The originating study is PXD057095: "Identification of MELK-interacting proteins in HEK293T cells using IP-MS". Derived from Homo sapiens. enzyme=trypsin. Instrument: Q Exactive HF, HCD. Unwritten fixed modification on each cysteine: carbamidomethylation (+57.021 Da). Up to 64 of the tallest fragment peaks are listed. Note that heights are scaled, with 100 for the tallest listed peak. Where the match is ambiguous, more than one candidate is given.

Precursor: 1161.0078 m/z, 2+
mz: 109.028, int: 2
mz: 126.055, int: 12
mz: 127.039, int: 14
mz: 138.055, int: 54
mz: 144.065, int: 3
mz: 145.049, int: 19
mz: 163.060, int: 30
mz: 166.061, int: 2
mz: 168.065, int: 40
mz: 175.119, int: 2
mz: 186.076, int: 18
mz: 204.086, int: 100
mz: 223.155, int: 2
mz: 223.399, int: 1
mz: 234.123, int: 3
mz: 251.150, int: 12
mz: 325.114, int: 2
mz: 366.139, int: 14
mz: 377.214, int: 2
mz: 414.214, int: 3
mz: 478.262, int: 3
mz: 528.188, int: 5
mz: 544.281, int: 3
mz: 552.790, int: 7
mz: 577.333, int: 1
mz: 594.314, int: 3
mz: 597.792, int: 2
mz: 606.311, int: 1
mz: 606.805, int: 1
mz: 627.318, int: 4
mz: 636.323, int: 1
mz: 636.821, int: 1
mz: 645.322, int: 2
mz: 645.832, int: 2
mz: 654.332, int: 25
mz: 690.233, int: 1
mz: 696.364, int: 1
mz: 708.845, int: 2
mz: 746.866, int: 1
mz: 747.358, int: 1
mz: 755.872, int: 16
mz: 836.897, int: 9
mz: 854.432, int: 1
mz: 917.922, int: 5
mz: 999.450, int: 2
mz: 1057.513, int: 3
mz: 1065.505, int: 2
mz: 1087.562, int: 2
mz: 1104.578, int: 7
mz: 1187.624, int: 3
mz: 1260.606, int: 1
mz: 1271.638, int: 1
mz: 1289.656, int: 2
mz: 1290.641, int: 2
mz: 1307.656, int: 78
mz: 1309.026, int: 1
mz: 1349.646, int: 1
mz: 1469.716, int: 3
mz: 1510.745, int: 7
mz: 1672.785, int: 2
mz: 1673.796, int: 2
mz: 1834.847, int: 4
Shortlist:
1. LHYN[Glycan:HexNAc2Hex5]VTTTR	fairly high
Mods: an N-glycan of composition HexNAc2Hex5 on N4; Formula: C94H153N17O50; Mass error: +2.5 ppm; Explained intensity: 77%; Bond coverage: 6 of 8; Protein: Maternal embryonic leucine zipper kinase (MELK, Q14680); Residues: 559-567; Species: Homo sapiens; Measured neutral mass: 2320.001 Da
Fragment matches:
* 138.055 = HexNAc fragment
* 144.065 = HexNAc fragment
* 168.065 = HexNAc-2H2O
* 175.119 = y1
* 186.076 = HexNAc-H2O
* 204.086 = HexNAc
* 223.155 = a2
* 251.150 = b2
* 366.139 = HexHexNAc
* 377.214 = y3
* 414.214 = b3
* 478.262 = y4
* 528.188 = Hex2HexNAc
* 552.790 = Y0++
* 577.333 = y5
* 627.318 = b5
* 654.332 = Y1++
* 755.872 = Y2++
* 836.897 = Y3++
* 854.432 = y7
* 917.922 = Y4++
* 1104.578 = Y0
* 1307.656 = Y1
* 1510.745 = Y2
* 1672.785 = Y3
* 1673.796 = Y3 isotope
* 1834.847 = Y4